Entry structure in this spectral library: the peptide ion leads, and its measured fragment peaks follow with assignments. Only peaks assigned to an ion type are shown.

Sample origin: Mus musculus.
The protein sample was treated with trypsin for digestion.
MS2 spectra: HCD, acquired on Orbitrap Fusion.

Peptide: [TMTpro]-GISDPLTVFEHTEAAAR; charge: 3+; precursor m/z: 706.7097
mz:677.381 int:1.000 b4
mz:1031.492 int:0.407 y9
mz:755.381 int:0.294 y7
mz:618.322 int:0.230 y6
mz:1231.609 int:0.228 y11
mz:884.424 int:0.211 y8
mz:1130.560 int:0.209 y10
mz:110.071 int:0.134 imm. H
mz:970.556 int:0.128 b7-H2O
mz:388.231 int:0.112 y4
mz:120.081 int:0.101 imm. F
mz:887.517 int:0.099 b6
mz:369.188 int:0.096 y7-H2O++
mz:1441.746 int:0.093 y13
mz:175.119 int:0.091 y1
mz:378.194 int:0.087 y7++
mz:475.322 int:0.084 b2
mz:362.237 int:0.076 b1
mz:562.354 int:0.068 b3
mz:517.274 int:0.068 y5
mz:516.250 int:0.067 y9++
mz:774.432 int:0.062 b5
mz:988.563 int:0.059 b7
Chance of being right: 99%

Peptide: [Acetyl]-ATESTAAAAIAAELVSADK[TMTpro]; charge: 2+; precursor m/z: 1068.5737
mz:451.322 int:1.000 y1
mz:674.301 int:0.938 b7
mz:585.253 int:0.899 b6-H2O
mz:745.339 int:0.784 b8
mz:724.419 int:0.769 y4
mz:816.375 int:0.639 b9
mz:1207.690 int:0.408 y9
mz:603.264 int:0.406 b6
mz:566.349 int:0.404 y2
mz:637.387 int:0.375 y3
mz:823.485 int:0.344 y5
mz:514.216 int:0.341 b5-H2O
mz:1136.652 int:0.265 y8
mz:929.461 int:0.229 b10
mz:1065.615 int:0.223 y7
mz:326.135 int:0.211 b3-H2O
mz:344.146 int:0.207 b3
mz:936.570 int:0.194 y6
mz:1320.774 int:0.161 y10
mz:1000.498 int:0.160 b11
mz:1391.812 int:0.151 y11
mz:305.215 int:0.111 intact tag
mz:413.167 int:0.108 b4-H2O
mz:431.178 int:0.107 b4
Chance of being right: 99%

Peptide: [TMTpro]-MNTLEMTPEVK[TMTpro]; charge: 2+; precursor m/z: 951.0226
mz:776.486 int:1.000 y4
mz:451.322 int:0.617 y1
mz:1024.515 int:0.568 b6
mz:893.475 int:0.545 b5
mz:1125.563 int:0.522 b7
mz:550.392 int:0.326 y2
mz:436.258 int:0.297 b1
mz:305.215 int:0.294 intact tag
mz:1137.620 int:0.271 y7
mz:1008.576 int:0.269 y6
mz:877.534 int:0.259 y5
mz:1351.664 int:0.255 b9
mz:764.436 int:0.236 b4
mz:550.301 int:0.203 b2
mz:651.348 int:0.199 b3
mz:736.437 int:0.132 a4
Chance of being right: 99%